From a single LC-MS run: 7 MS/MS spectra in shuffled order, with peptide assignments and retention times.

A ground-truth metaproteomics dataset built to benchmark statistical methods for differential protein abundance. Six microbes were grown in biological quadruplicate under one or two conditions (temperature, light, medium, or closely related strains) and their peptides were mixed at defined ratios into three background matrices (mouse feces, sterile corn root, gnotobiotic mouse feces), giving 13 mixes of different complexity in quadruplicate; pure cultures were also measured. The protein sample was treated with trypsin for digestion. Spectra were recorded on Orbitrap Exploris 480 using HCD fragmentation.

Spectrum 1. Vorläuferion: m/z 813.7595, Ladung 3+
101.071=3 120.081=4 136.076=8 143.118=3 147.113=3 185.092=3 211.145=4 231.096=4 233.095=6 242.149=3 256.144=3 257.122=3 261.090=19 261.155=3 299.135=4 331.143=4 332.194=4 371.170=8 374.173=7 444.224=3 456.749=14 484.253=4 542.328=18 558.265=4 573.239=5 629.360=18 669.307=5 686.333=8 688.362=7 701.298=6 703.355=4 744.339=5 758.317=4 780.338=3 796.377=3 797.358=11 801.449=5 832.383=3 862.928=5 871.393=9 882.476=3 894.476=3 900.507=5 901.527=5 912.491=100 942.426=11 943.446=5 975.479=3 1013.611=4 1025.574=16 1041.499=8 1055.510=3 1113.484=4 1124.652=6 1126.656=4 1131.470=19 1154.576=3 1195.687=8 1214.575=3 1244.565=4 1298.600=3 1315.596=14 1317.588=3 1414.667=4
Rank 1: EMLPLC[Carbamidomethyl]SDQGIAVLPWSPLAGGK [0.90]
Fragment annotation:
ion	m/z
immonium Q	101.071
y1	147.113
SP internal	185.092
LP internal	211.145
a2	233.095
GIA internal	242.149
b2	261.090
y3	261.155
y4	332.194
PWS internal	371.170
b3	374.173
y9^2	456.749
LPWS internal	484.253
y6	542.328
y7	629.360
b6	744.339
y9-H2O	894.476
y9	912.491
y10	1025.574
y11	1124.652
b10	1131.470
y12	1195.687
b11	1244.565
b12	1315.596
b13	1414.667
Retention time: 125.8 min

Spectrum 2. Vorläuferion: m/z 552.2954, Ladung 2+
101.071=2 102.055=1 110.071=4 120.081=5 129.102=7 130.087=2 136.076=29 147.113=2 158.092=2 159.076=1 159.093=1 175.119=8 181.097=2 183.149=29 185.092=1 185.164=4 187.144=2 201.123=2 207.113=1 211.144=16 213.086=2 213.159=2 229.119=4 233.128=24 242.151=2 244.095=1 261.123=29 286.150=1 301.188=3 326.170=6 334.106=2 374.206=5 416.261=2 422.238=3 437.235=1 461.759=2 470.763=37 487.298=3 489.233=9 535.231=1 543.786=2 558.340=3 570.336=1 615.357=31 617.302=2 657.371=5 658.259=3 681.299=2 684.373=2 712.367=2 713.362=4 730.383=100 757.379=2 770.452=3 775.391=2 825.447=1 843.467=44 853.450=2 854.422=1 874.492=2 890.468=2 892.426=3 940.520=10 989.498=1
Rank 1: YPIN[Deamidated]GAALQR [0.99]
Fragment annotation:
ion	m/z
immonium Q	101.071
immonium Y	136.076
y1-NH3	158.092
y1	175.119
PI-CO internal	183.149
IN[Deamidated]-CO internal	201.123
PI internal	211.144
IN[Deamidated] internal	229.119
a2	233.128
LQ internal	242.151
N[Deamidated]GA internal	244.095
b2	261.123
y2-NH3	286.150
PIN[Deamidated] internal	326.170
b3	374.206
y3	416.261
y8^2	422.238
y9^2	470.763
y4	487.298
b4	489.233
p-NH3^2	543.786
y5	558.340
y6	615.357
y7-NH3	713.362
y7	730.383
y8	843.467
y9	940.520
Retention time: 65.7 min

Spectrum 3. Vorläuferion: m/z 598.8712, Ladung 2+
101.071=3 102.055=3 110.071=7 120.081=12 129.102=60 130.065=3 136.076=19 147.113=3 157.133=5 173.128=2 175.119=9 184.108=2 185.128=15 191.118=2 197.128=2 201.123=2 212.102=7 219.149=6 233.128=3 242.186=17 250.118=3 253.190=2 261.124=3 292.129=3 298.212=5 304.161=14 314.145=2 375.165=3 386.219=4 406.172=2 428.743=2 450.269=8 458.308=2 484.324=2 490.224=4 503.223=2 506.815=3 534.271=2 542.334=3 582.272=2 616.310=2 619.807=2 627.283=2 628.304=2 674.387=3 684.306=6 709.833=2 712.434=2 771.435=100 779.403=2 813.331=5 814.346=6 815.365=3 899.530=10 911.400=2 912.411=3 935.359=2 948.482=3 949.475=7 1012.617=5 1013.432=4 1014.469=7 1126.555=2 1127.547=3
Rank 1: LALKPSEVALR [0.99]
Fragment annotation:
ion	m/z
immonium E	102.055
a2	157.133
y1	175.119
b2	185.128
b3	298.212
y7^2	386.219
y8^2	450.269
y4	458.308
y9^2	506.815
y10^2	542.334
y6	674.387
y7	771.435
y8	899.530
y9	1012.617
Retention time: 64.1 min

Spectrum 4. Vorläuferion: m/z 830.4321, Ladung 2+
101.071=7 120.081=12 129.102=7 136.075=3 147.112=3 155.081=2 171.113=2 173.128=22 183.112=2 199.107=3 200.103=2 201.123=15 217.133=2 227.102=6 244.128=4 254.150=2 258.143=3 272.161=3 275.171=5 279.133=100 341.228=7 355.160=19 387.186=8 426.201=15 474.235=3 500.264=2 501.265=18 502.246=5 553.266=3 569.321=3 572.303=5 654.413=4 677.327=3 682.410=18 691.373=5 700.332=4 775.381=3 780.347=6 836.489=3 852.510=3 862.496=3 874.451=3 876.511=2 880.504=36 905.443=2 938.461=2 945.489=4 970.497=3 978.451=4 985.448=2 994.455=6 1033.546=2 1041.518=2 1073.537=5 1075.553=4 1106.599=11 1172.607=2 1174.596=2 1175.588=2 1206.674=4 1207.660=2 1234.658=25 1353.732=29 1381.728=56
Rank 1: AIRPMLPTPEQFPY [0.99]
Fragment annotation:
ion	m/z
immonium Q	101.071
immonium F	120.081
immonium Y	136.075
PT-CO internal	171.113
PT internal	199.107
PE internal	227.102
y2	279.133
b3	341.228
PEQ internal	355.160
y3	426.201
b5	569.321
a6	654.413
b6	682.410
b12^2	691.373
PTPEQF internal	700.332
y6	780.347
a8	852.510
b8-H2O	862.496
b8	880.504
y8	978.451
y9-H2O	1073.537
b10	1106.599
b11	1234.658
a12	1353.732
b12	1381.728
Retention time: 111.8 min

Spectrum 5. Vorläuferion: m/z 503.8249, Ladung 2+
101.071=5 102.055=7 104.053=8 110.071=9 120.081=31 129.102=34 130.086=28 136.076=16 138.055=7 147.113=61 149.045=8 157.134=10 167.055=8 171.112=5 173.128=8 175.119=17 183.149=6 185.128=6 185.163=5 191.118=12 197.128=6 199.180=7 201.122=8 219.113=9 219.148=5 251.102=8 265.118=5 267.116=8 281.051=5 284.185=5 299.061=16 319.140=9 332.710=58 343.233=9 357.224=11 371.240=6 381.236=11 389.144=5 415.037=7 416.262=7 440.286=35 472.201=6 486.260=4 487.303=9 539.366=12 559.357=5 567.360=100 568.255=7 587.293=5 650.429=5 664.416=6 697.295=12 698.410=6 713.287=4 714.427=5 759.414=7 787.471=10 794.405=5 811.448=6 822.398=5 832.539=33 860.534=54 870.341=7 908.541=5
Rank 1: SIRPIPPVK [0.99]
Fragment annotation:
ion	m/z
y1-H2O	129.102
y1-NH3	130.086
y1	147.113
a2	173.128
PV internal	197.128
b2	201.122
b5^2	284.185
b6^2	332.710
y3	343.233
b3	357.224
b7^2	381.236
y4	440.286
a5	539.366
b5	567.360
y6	650.429
b6	664.416
a8	832.539
b8	860.534
Retention time: 70.4 min

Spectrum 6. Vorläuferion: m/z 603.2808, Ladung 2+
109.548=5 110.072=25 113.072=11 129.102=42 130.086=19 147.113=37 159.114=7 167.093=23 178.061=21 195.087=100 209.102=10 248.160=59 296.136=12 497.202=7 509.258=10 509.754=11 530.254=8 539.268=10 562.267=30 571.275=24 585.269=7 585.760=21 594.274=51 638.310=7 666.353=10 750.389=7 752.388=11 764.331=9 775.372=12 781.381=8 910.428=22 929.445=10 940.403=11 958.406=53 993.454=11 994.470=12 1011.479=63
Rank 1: GHTEDRFDTK [0.99]
Fragment annotation:
ion	m/z
immonium H	110.072
y1-H2O	129.102
y1-NH3	130.086
y1	147.113
a2	167.093
b2	195.087
y2	248.160
b3	296.136
p-H2O^2	594.274
y5	666.353
y6	781.381
y7	910.428
b8-H2O	940.403
b8	958.406
y8-H2O	993.454
y8	1011.479
Retention time: 36.6 min

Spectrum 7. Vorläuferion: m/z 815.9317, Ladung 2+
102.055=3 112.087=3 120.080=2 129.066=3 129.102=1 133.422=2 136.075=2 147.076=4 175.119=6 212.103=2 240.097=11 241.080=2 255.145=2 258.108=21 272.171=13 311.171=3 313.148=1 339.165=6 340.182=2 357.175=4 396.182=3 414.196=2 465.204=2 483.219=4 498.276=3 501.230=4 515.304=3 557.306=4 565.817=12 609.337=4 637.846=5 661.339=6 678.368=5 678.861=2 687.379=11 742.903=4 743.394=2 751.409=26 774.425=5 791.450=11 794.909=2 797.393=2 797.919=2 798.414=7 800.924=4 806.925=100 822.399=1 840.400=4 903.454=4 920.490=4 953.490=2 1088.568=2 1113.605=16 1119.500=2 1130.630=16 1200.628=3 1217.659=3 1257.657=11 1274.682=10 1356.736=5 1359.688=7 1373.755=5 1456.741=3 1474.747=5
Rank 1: EQVGSPLELYSRPR [0.99]
Fragment annotation:
ion	m/z
a1	102.055
immonium R-NH3	112.087
immonium Y	136.075
y1	175.119
b2-H2O	240.097
b2-NH3	241.080
y2-NH3	255.145
b2	258.108
y2	272.171
b3-H2O	339.165
b3	357.175
b4-H2O	396.182
b4	414.196
b5-H2O	483.219
y4-NH3	498.276
b5	501.230
y4	515.304
y9-NH3^2	557.306
y9^2	565.817
y10^2	609.337
y11^2	637.846
y5-NH3	661.339
y5	678.368
y12-NH3^2	678.861
y12^2	687.379
y13-NH3^2	742.903
y13^2	751.409
y6-NH3	774.425
y6	791.450
p-H2O^2	806.925
b8-H2O	822.399
b8	840.400
y7-NH3	903.454
y7	920.490
b9	953.490
y9-NH3	1113.605
y9	1130.630
y10-NH3	1200.628
y10	1217.659
y11-NH3	1257.657
y11	1274.682
y12-NH3	1356.736
b12	1359.688
y12	1373.755
b13	1456.741
Retention time: 80.6 min